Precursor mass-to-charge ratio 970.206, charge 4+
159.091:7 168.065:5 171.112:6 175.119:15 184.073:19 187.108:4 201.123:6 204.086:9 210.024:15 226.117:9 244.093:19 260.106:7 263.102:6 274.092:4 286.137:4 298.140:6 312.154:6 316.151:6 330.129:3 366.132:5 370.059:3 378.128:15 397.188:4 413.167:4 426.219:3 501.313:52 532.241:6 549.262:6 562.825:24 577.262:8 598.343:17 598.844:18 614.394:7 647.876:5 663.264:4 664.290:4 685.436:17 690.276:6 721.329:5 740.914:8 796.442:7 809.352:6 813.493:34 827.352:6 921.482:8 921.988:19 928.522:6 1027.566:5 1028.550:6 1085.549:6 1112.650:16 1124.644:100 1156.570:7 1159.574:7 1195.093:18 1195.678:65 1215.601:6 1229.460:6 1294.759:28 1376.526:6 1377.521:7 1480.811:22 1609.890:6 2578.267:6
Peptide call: GIDQYSYDGDDFLAFDDVTMQ[Deamidated]WVAPVDQALPTKR
Conf.: 95%
Also possible: none
PTMs: deamidation on Q21
Chemical formula: C174H253N41O58S
Explained intensity: 77%
Backbone bonds with an ion: 21 of 33
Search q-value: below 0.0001
Order not shown by the fragments: G1-I2, Q4-Y5, D8-D11, F15-V18, T19-M20, P25-V26, P31-K33
Peaks accounted for: 1124.644 -> y10 | 1195.678 -> y11 | 501.313 -> y4 | 813.493 -> y7 | 1294.759 -> y12 | 562.825 -> y10++ | 1480.811 -> y13 | 244.093 -> DQ internal | 1195.093 -> y21++ | 598.844 -> y11++ 13C | 598.343 -> y11++ | 685.436 -> y6 | 175.119 -> y1 | 378.128 -> DDF internal | 740.914 -> y13++ | 921.482 -> y16++ | 577.262 -> b5 | 1377.521 -> b12 13C | 1159.574 -> y20++ | 614.394 -> y5 | 796.442 -> y14-H2O++ | 159.091 -> immonium W | 171.112 -> b2 | 1376.526 -> b12 | 809.352 -> b7-H2O | 827.352 -> b7 | 928.522 -> y8 | 1229.460 -> b11 | 201.123 -> VT internal | 312.154 -> PVD internal | 298.140 -> DVT-H2O internal | 316.151 -> DVT internal | 1609.890 -> y14 | 263.102 -> DF internal | 647.876 -> y12++ | 366.132 -> SYD internal | 286.137 -> b3 | 664.290 -> b6 | 330.129 -> DDV internal

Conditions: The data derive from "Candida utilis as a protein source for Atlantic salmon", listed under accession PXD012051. Derived from Salmo salar. Conditions of this sample: material: blood plasma. The enzyme used for digestion was trypsin. Instrument for these spectra: Q Exactive.